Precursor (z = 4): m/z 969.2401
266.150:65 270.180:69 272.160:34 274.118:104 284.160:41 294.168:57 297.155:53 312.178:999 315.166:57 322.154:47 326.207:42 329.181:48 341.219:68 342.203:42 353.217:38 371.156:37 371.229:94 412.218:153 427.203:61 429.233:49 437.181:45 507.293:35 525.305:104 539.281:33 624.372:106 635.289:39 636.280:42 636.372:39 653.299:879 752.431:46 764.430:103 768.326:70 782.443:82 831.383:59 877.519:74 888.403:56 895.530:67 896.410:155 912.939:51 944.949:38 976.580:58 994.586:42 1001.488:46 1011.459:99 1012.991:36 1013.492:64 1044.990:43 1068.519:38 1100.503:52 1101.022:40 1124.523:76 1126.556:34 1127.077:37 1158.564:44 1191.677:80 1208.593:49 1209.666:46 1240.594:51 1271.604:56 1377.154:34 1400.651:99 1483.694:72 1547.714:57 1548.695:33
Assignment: VLGTPSVQLVQSWYVQSLLDIM[Oxidation]EFLDKDPEDHR
ID confidence: 99%
PTMs: oxidation on M22 | Chemical formula: C174H269N43O55S | Monoisotopic mass: 3872.9295 Da | Precursor mass error: +0.5 ppm | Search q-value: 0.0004 | From protein: [Pyruvate dehydrogenase (acetyl-transferring)] kinase isozyme 2, mitochondrial (Pdk2, Q9JK42) | Protein's organism: Mus musculus | Order not fixed by the main ion series: V1-G3, P5-Q8, Q11-S12, W13-Y14, V15-Q16, D20-M22, P29-E30, H32-R33
Annotation: 312.178: y2 +HR; 427.203: y3 +D; 653.299: y5 +PE; 768.326: y6 +D; 896.410: y7 +K; 1011.459: y8 +D; 1124.523: y9 +L; 1271.604: y10 +F; 1400.651: y11 +E; 888.403: y14(2+) +DIM[Oxidation]; 944.949: y15(2+) +L; 1001.488: y16(2+) +L; 1044.990: y17(2+) +S; 1158.564: y19(2+) +VQ; 270.180: b3 +VLG; 371.229: b4 +T; 782.443: b8; 895.530: b9 +L; 994.586: b10 +V; 1209.666: b12 +QS; 294.168: y2-H2O; 635.289: y5-H2O; 636.280: y5-NH3; 912.939: y15-CH4SO(2+); 1100.503: y18-NH3(2+); 1126.556: y19-CH4SO(2+); 353.217: b4-H2O; 636.372: b7-H2O; 764.430: b8-H2O; 877.519: b9-H2O; 976.580: b10-H2O; 1191.677: b12-H2O; 266.150: int(PSV-H2O); 272.160: int(LGT); 274.118: int(SW); 284.160: int(PSV); 297.155: int(SVQ-H2O); 315.166: int(SVQ); 329.181: int(QSL); 341.219: int(VQL); 342.203: int(LLD); 412.218: int(PSVQ); 429.233: int(SLLD); 437.181: int(SWY); 525.305: int(PSVQL); 624.372: int(PSVQLV)

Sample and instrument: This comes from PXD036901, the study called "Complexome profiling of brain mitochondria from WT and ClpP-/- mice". The sample was taken from Mus musculus. Brain mitochondria solubilised with digitonin, blue native PAGE (3-18% gradient), lanes cut into equal slices, in-gel trypsin digestion; nanoLC C18 on Q Exactive Plus, data-dependent acquisition. The sample: run type: fraction series; material: brain mitochondria; genotype: Clpp knockout; extract: digitonin-solubilised mitochondrial complexes. Proteins were proteolysed with trypsin. Fragmentation was carried out by HCD.